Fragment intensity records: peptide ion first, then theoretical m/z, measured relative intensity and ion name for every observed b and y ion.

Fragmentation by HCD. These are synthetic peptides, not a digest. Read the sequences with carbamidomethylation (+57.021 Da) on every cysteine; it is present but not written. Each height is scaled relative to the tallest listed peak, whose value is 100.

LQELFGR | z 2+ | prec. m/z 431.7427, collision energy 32
1. 175.119 7 y(1)
2. 232.140 12 y(2)
3. 242.150 19 b(2)
4. 246.650 3 y(4)^2
5. 371.193 6 b(3)
6. 375.201 1 y(6)^2
7. 379.209 20 y(3)
8. 492.293 30 y(4)
9. 621.336 100 y(5)
10. 749.394 22 y(6)

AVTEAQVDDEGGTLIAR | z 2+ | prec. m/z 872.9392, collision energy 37
1. 171.113 37 b(2)
2. 175.119 45 y(1)
3. 246.156 28 y(2)
4. 272.160 25 b(3)
5. 359.240 14 y(3)
6. 401.203 16 b(4)
7. 472.240 14 b(5)
8. 472.324 7 y(4)
9. 600.299 6 b(6)
10. 630.393 10 y(6)
11. 687.415 55 y(7)
12. 816.457 76 y(8)
13. 931.484 61 y(9)
14. 1046.511 100 y(10)
15. 1145.580 71 y(11)
16. 1273.638 31 y(12)
17. 1344.675 34 y(13)
18. 1473.718 9 y(14)
19. 1574.766 8 y(15)

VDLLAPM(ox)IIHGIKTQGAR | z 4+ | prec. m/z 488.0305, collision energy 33
1. 175.119 10 y(1)
2. 215.103 31 b(2)
3. 303.178 5 y(3)
4. 323.186 1 y(9)^3
5. 328.187 14 b(3)
6. 330.693 4 y(6)^2
7. 415.746 8 y(8)^2
8. 431.236 9 y(4)
9. 447.587 4 y(12)^3
10. 479.938 100 y(13)^3
11. 484.275 30 y(9)^2
12. 503.617 10 y(14)^3
13. 532.284 22 y(5)
14. 540.817 16 y(10)^2
15. 541.312 7 y(15)^3
16. 597.359 23 y(11)^2
17. 660.379 17 y(6)
18. 670.877 21 y(12)^2
19. 719.403 45 y(13)^2
20. 754.922 17 y(14)^2
21. 773.463 8 y(7)
22. 811.464 2 y(15)^2
23. 830.484 24 y(8)
24. 967.543 25 y(9)
25. 1080.627 7 y(10)
26. 1193.711 2 y(11)

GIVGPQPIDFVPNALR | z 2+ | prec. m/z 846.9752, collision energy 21
1. 171.113 6 b(2)
2. 175.119 8 y(1)
3. 270.181 12 b(3)
4. 288.203 6 y(2)
5. 327.203 9 b(4)
6. 552.314 25 b(6)
7. 570.336 69 y(5)
8. 649.367 9 b(7)
9. 669.404 10 y(6)
10. 683.878 53 y(12)^2
11. 712.388 90 y(13)^2
12. 761.922 100 y(14)^2
13. 816.473 10 y(7)
14. 931.500 23 y(8)
15. 1123.615 30 b(11)
16. 1141.636 80 y(10)
17. 1423.769 12 y(13)

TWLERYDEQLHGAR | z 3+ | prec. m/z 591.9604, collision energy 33
1. 175.119 6 y(1)
2. 220.622 15 y(4)^2
3. 246.156 1 y(2)
4. 277.164 3 y(5)^2
5. 288.134 21 b(2)
6. 303.178 17 y(3)
7. 341.193 1 y(6)^2
8. 401.218 1 b(3)
9. 405.714 2 y(7)^2
10. 440.236 29 y(4)
11. 463.228 1 y(8)^2
12. 482.730 1 b(7)^2
13. 544.760 1 y(9)^2
14. 547.251 2 b(8)^2
15. 553.320 12 y(5)
16. 611.280 1 b(9)^2
17. 622.810 8 y(10)^2
18. 667.822 1 b(10)^2
19. 681.379 4 y(6)
20. 686.362 1 b(5)
21. 687.331 20 y(11)^2
22. 736.352 4 b(11)^2
23. 743.873 100 y(12)^2
24. 764.863 1 b(12)^2
25. 800.381 1 b(13)^2
26. 810.422 5 y(7)
27. 836.913 13 y(13)^2
28. 849.425 1 b(6)
29. 925.449 1 y(8)
30. 964.452 6 b(7)
31. 1088.512 2 y(9)
32. 1093.495 6 b(8)
33. 1221.553 6 b(9)
34. 1334.638 3 b(10)

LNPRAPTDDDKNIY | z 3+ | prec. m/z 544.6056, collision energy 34
1. 182.081 54 y(1)
2. 228.134 100 b(2)
3. 276.666 1 b(5)^2
4. 295.165 15 y(2)
5. 325.193 14 b(6)^2
6. 409.208 4 y(3)
7. 481.288 4 b(4)
8. 490.743 2 b(9)^2
9. 537.303 8 y(4)
10. 540.746 1 y(9)^2
11. 548.257 3 b(10)^2
12. 552.325 7 b(5)
13. 612.304 87 b(11)^2
14. 652.330 13 y(5)
15. 669.326 27 b(12)^2
16. 702.841 78 y(12)^2
17. 725.868 4 b(13)^2
18. 759.863 10 y(13)^2
19. 767.357 4 y(6)
20. 865.453 2 b(8)
21. 882.384 4 y(7)
22. 980.480 3 b(9)
23. 983.432 4 y(8)
24. 1080.484 1 y(9)
25. 1095.506 7 b(10)
26. 1151.521 1 y(10)
27. 1223.601 2 b(11)

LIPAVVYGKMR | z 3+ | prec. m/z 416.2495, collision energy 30
1. 175.119 17 y(1)
2. 217.631 1 y(3)^2
3. 227.175 28 b(2)
4. 246.142 5 y(4)^2
5. 306.159 14 y(2)
6. 327.673 16 y(5)^2
7. 377.207 23 y(6)^2
8. 426.742 30 y(7)^2
9. 434.254 8 y(3)
10. 462.260 46 y(8)^2
11. 491.276 56 y(4)
12. 510.787 71 y(9)^2
13. 654.339 100 y(5)
14. 753.408 78 y(6)
15. 852.476 44 y(7)
16. 923.513 28 y(8)

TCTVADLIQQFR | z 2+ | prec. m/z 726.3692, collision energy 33
1. 175.119 8 y(1)
2. 262.086 47 b(2)
3. 322.187 10 y(2)
4. 363.133 23 b(3)
5. 450.246 13 y(3)
6. 462.202 3 b(4)
7. 533.239 1 b(5)
8. 578.305 33 y(4)
9. 648.266 3 b(6)
10. 691.389 33 y(5)
11. 761.350 2 b(7)
12. 804.473 37 y(6)
13. 874.434 1 b(8)
14. 919.500 53 y(7)
15. 990.537 100 y(8)
16. 1089.605 39 y(9)
17. 1190.653 59 y(10)
18. 1350.683 1 y(11)

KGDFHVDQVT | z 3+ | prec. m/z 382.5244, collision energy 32
1. 110.071 40 imm H
2. 120.066 100 y(1)
3. 293.143 23 b(5)^2
4. 301.151 8 b(3)
5. 342.677 8 b(6)^2
6. 400.190 62 b(7)^2
7. 448.219 12 b(4)
8. 464.220 11 b(8)^2
9. 585.278 53 b(5)
10. 684.346 17 b(6)
11. 799.373 47 b(7)
12. 927.432 10 b(8)

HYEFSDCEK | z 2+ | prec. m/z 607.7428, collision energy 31
1. 147.113 45 y(1)
2. 276.155 11 y(2)
3. 301.130 100 b(2)
4. 430.172 15 b(3)
5. 436.186 38 y(3)
6. 551.213 11 y(4)
7. 577.241 8 b(4)
8. 638.245 21 y(5)
9. 664.273 4 b(5)
10. 779.299 17 b(6)
11. 785.313 29 y(6)
12. 914.356 64 y(7)
13. 939.330 6 b(7)
14. 1077.419 66 y(8)